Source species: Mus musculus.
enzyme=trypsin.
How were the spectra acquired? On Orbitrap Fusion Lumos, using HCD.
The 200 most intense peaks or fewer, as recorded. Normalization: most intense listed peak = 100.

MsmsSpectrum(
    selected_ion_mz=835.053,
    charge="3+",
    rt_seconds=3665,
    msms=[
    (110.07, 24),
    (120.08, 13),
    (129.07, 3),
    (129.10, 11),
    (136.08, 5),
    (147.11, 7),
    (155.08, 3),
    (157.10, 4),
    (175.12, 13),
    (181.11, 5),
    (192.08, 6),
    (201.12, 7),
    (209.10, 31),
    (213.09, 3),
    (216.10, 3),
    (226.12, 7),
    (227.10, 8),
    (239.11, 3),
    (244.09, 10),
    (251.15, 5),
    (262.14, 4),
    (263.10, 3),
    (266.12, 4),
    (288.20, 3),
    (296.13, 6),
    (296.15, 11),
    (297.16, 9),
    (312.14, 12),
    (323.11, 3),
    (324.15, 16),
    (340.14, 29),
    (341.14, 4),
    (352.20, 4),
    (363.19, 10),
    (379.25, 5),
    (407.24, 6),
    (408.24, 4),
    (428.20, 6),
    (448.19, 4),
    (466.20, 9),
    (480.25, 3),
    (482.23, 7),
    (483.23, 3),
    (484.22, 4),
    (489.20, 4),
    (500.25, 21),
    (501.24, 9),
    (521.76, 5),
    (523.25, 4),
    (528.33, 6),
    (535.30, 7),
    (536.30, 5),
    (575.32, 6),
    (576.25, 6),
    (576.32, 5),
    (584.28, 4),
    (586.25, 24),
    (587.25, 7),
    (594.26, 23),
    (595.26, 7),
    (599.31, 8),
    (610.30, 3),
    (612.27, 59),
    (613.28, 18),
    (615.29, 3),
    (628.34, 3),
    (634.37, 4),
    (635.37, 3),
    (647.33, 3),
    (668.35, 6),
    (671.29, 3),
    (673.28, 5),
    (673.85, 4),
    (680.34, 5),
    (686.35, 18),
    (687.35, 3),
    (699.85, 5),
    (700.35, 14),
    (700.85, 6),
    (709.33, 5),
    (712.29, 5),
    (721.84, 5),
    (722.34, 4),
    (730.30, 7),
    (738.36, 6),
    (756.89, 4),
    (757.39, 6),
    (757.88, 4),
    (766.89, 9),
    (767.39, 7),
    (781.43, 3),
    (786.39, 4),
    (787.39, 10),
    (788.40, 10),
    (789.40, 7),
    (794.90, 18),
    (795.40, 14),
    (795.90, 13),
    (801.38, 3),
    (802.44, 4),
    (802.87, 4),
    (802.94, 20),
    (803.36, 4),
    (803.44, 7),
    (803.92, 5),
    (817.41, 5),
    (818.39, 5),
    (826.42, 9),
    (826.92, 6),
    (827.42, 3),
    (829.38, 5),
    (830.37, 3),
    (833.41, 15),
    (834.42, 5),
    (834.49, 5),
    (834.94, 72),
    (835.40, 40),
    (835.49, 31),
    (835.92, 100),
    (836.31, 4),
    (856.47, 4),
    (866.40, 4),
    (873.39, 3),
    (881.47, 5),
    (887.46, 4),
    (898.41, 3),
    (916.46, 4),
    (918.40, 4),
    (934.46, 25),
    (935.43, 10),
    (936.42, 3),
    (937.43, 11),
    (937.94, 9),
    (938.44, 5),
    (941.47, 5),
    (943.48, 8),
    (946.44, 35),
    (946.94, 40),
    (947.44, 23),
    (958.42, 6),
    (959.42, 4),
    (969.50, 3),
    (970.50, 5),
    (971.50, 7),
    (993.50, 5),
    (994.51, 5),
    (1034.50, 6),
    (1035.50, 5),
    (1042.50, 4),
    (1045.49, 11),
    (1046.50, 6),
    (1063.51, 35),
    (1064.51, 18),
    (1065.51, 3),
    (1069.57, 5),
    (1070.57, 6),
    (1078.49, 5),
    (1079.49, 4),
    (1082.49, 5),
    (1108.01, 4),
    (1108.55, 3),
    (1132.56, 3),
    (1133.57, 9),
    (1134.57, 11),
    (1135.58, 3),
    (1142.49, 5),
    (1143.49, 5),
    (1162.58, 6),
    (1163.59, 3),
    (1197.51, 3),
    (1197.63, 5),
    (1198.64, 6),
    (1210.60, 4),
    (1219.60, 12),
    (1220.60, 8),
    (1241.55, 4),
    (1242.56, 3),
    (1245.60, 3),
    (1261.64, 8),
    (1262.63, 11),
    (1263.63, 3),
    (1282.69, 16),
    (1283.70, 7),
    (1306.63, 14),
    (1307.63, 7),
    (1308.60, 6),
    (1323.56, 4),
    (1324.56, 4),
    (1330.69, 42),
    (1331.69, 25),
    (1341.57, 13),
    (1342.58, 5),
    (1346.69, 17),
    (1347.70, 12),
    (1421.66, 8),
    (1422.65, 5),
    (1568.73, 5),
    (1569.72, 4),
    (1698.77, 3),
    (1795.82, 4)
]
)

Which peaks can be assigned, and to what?
110.07 imm. H, 120.08 imm. F, 129.10 y1-H2O, 147.11 y1, 157.10 internal-GV, 181.11 a2, 209.10 b2, 226.12 internal-QP, 227.10 internal-PE, 239.11 internal-HT, 262.14 y2, 263.10 internal-FD, 296.13 b3, 363.19 y3, 466.20 b5-H2O, 482.23 y4-H2O, 484.22 b5, 489.20 internal-PEFD, 500.25 y4, 501.24 y4 isotope, 523.25 y9-H2O++, 584.28 a6, 586.25 internal-PPEFD, 587.25 internal-PPEFD isotope, 594.26 b6-H2O, 595.26 b6-H2O isotope, 599.31 y5, 610.30 y11++, 612.27 b6, 613.28 b6 isotope, 671.29 b13++, 673.28 internal-PPEFDS, 686.35 y6, 687.35 y6 isotope, 709.33 b7, 829.38 precursor-NH3+++, 833.41 y7, 834.42 y7 isotope, 916.46 y8-H2O, 918.40 b9-NH3, 934.46 y8, 937.43 y17-H2O++, 937.94 y17-H2O++ isotope, 938.44 y17-H2O++ 2nd isotope, 946.44 y17++, 946.94 y17++ isotope, 947.44 y17++ 2nd isotope, 1045.49 y9-H2O, 1046.50 y9-H2O isotope, 1063.51 y9, 1064.51 y9 isotope, 1065.51 y9 2nd isotope, 1082.49 b10, 1162.58 y10, 1163.59 y10 isotope, 1197.51 b11, 1219.60 y11, 1220.60 y11 isotope, 1306.63 y12, 1307.63 y12 isotope, 1323.56 b13-H2O, 1324.56 b13-H2O isotope, 1341.57 b13, 1342.58 b13 isotope, 1421.66 y13, 1422.65 y13 isotope, 1568.73 y14, 1569.72 y14 isotope

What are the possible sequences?
AHSSTQPPEFDSGVETFSVHTDK
ID confidence: secure

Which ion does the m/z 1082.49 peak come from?
The peak at m/z 1082.49 is the ion b10, which here means the first 10 residues (AHSSTQPPEF), charge 1+.